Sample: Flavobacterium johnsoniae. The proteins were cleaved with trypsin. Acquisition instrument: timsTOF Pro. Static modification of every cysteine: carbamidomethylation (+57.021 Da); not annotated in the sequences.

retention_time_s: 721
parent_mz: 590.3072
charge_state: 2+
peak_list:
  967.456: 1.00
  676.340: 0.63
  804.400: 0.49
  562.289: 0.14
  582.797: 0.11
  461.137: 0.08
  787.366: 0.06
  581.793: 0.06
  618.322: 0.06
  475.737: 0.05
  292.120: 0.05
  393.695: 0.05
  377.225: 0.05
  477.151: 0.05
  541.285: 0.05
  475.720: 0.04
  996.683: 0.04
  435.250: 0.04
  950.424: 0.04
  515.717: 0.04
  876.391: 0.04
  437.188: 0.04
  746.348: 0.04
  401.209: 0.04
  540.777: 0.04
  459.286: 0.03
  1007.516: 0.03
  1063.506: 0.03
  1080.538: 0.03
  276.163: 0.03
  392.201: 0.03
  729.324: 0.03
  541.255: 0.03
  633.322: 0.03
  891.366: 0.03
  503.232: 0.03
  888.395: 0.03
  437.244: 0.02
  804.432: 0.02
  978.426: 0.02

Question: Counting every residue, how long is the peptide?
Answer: It contains 10 residues.

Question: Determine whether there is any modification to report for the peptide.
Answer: No, none to report.

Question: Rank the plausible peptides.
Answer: VIYQNQSATR [high]

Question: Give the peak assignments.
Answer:
mz,ion
276.16,y2 +TR
562.29,y5 +QSA
676.34,y6 +N
804.40,y7 +Q
967.46,y8 +Y
1080.54,y9 +I
540.78,y9 2+
618.32,b5
787.37,y7-NH3
393.70,y7-H2O 2+
950.42,y8-NH3
475.72,y8-NH3 2+
1063.51,y9-NH3
581.79,parent-NH3 2+

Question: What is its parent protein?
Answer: DUF4393 domain-containing protein (Fjoh_4287, A5FBW8), residues 170 to 179.

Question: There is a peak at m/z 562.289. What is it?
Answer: The signal at m/z 562.289 corresponds to y5, namely the last 5 residues (QSATR), charge 1+.